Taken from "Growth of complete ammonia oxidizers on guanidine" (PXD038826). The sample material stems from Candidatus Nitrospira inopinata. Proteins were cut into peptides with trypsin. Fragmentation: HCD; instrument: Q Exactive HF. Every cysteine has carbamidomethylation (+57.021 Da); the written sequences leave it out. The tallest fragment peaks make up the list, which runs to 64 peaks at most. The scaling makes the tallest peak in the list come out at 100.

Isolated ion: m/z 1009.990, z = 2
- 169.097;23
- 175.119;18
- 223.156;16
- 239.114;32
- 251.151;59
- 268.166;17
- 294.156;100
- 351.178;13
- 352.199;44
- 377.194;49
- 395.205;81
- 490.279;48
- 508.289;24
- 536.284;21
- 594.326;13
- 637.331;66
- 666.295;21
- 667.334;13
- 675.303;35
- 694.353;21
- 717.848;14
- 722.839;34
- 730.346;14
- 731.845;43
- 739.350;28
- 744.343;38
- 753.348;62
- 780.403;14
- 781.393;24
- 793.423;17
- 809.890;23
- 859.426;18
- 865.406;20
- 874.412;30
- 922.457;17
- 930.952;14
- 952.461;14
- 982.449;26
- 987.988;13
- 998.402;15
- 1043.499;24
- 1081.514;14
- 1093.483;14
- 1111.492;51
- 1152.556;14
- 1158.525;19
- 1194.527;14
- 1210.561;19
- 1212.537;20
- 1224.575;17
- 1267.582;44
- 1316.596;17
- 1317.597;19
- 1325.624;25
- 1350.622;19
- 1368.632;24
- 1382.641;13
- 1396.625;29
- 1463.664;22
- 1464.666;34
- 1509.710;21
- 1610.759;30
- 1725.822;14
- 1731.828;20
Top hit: [+43.0058]-IHTIEGVEETDTHIVADP [very likely]
Intensity explained: 51%
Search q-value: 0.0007
Protein match: Putative Regulator protein, AsnC family (NITINOP_2106, A0A0S4KX35)
Observed mass: 2017.965 Da
Peak labels:
int(HI-CO)	223.156
int(HT)	239.114
int(HI)	251.151
b2	294.156
int(HTI)	352.199
b3-H2O	377.194
b3	395.205
b4-H2O	490.279
b4	508.289
b5	637.331
b6	694.353
b13-H2O^2	744.343
b13^2	753.348
b7	793.423
b14^2	809.890
b15^2	859.426
b8	922.457
b17^2	952.461
b10	1152.556
b11	1267.582
y12	1325.624
b12-H2O	1350.622
b12	1368.632
y13	1382.641
y16	1725.822